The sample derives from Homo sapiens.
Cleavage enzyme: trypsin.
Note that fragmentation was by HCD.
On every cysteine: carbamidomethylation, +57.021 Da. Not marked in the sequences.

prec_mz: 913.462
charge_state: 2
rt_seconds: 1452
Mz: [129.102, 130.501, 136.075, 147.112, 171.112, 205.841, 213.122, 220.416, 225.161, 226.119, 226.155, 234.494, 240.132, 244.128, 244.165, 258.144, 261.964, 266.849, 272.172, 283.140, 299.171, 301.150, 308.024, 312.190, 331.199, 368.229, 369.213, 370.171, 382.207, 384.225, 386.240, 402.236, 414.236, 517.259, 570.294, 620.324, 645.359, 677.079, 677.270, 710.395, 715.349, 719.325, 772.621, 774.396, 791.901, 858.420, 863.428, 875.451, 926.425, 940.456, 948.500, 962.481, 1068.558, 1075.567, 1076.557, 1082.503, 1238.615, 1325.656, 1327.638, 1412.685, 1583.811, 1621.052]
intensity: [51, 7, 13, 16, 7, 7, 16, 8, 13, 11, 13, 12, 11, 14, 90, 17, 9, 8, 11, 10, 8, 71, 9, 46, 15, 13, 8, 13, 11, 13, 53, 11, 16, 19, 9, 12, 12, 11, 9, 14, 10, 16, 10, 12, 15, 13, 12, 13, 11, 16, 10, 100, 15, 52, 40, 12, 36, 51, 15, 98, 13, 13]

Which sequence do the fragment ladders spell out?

The neutral mass is 1824.909 Da for the 2+ precursor at m/z 913.462.

y fragments, read from the C-terminus, starting with one water and one proton (19.018):
y1 147.112: +128.094 = K
y2 244.165: +97.053 = P
y3 331.199: +87.034 = S
y4 402.236: +71.037 = A
y5 517.259: +115.023 = D
y6 645.359: +128.100 = K
y7 774.396: +129.037 = E
y8 875.451: +101.055 = T
y9 962.481: +87.030 = S
y10 1075.567: +113.086 = L/I
y11 1238.615: +163.048 = Y
y12 1325.656: +87.041 = S
y13 1412.685: +87.029 = S
Gap from the last y ion to MH+: 413.23 = an unassigned stretch

b series read N-terminus first; origin at a proton (1.007):
b ion 244.128: +243.121 = perhaps D + K, or G + W, or R + S (order unknown)
b ion 301.150: +57.022 = G
b ion 414.236: +113.086 = L/I

Result: (243.121 Da)GLSSYLSTEKDASPK, incomplete where a mass is shown. L is written for L/I.

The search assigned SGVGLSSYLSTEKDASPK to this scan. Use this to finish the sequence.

243.121 = SGV (calculated 243.122)
Total: 1824.911 Da calculated, 1824.909 Da from the precursor.

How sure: 99%
Annotation:
962.481	y9
1412.685	y13
244.165	y2
301.150	b4
386.240	a5
1075.567	y10
1325.656	y12
129.102	y1-H2O
1238.615	y11
517.259	y5
258.144	int EK
414.236	b5
147.112	y1
791.901	y15++
331.199	y3
244.128	b3
226.155	y2-H2O
384.225	y4-H2O
858.420	y8-NH3
136.075	imm(Y)
875.451	y8
774.396	y7
645.359	y6
402.236	y4
226.119	b3-H2O
240.132	int EK-H2O
283.140	b4-H2O
570.294	b7-H2O
171.112	int GL